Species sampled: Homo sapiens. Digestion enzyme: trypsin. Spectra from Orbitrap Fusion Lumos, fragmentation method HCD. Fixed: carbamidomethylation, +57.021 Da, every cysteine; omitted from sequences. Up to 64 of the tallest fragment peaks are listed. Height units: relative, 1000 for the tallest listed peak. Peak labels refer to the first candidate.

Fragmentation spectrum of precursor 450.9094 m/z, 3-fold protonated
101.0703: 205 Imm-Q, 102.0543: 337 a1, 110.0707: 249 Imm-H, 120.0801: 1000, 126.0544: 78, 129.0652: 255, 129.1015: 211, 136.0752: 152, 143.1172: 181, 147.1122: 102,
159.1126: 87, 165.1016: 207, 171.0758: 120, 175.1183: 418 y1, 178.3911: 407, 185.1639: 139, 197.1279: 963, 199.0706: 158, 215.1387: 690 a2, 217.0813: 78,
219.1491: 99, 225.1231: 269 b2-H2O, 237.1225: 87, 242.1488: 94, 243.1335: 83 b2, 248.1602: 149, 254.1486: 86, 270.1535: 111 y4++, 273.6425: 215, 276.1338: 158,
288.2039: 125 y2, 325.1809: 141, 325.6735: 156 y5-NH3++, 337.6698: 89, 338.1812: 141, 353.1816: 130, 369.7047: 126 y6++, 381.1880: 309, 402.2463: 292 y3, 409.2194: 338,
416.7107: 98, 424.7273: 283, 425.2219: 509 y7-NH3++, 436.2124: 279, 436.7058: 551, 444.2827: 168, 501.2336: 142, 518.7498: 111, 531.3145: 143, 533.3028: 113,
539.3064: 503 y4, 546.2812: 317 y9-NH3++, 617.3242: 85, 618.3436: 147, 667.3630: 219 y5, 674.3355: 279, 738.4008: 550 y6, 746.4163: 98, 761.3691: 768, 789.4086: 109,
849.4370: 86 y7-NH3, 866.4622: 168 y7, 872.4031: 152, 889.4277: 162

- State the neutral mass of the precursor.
  1349.706 Da, found by subtracting 1.00728 from the m/z and multiplying the difference by 3.

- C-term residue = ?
  Arginine, i.e. R.

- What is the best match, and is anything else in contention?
  #1 EIELQAQHNLR - 0.99

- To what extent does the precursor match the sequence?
  +0.9 ppm, based on a calculated m/z of 450.9090.

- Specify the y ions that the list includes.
  y1, y2, y3, y4, y5, y6 and y7.